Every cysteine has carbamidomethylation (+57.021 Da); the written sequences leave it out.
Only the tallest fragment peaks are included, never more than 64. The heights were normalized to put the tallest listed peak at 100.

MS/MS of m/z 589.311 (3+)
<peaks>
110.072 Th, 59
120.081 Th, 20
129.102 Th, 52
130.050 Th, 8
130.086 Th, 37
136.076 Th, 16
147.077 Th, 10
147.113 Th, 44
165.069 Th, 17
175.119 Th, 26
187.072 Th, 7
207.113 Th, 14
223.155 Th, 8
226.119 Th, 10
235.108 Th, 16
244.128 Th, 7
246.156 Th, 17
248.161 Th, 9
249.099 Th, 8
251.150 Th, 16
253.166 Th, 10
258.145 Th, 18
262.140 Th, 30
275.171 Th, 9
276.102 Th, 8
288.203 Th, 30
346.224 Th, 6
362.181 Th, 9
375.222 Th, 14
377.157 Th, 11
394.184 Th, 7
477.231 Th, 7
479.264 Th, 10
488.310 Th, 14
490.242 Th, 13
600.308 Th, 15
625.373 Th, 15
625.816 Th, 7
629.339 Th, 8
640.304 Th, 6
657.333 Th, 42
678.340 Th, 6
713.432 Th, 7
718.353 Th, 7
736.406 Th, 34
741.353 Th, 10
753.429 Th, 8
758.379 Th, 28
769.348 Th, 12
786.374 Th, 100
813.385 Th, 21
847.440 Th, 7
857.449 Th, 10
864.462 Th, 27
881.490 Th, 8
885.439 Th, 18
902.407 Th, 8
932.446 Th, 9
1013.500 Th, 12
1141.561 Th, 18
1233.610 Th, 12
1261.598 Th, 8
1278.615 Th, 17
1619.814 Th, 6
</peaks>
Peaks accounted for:
b7	786.374
imm H	110.072
y1-H2O	129.102
y1	147.113
b6	657.333
y1-NH3	130.086
y6-NH3	736.406
y2	262.140
a7	758.379
y7-NH3	864.462
b10	1141.561
b8	885.439
b11	1278.615
int. HL	251.150
y5	625.373
b5	600.308
y3	375.222
y4	488.310
b9	1013.500
b7-NH3	769.348
int. HLLD	479.264
b2-NH3	253.166
a8	857.449
int. HL-CO	223.155
y7	881.490
y6	753.429
a6	629.339
b11-NH3	1261.598
int. GE	187.072
int. QQH	394.184
y2-H2O	244.128
b14	1619.814
b6-NH3	640.304
Top candidate: IRDTNGEVQQHLLDK
Confidence: secure, 99%
Also possible: none close
Mods: none; Explained intensity: 65%; Bond coverage: 10 of 14; Neutral mass: 1764.911 Da; Order not shown by the fragments: I1-N5

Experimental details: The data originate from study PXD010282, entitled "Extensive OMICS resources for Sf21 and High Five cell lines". Organisms in this study: Spodoptera frugiperda and Trichoplusia ni. Experimental condition: strain: Sf21; material: cells; extract: tryptic peptides, high pH reversed-phase prefractionated; method: MaxQuant Andromeda peak list, HCD FTMS. Protein cleavage by trypsin. Fragment peaks have been charge-reduced to 1+ wherever their charge could be determined.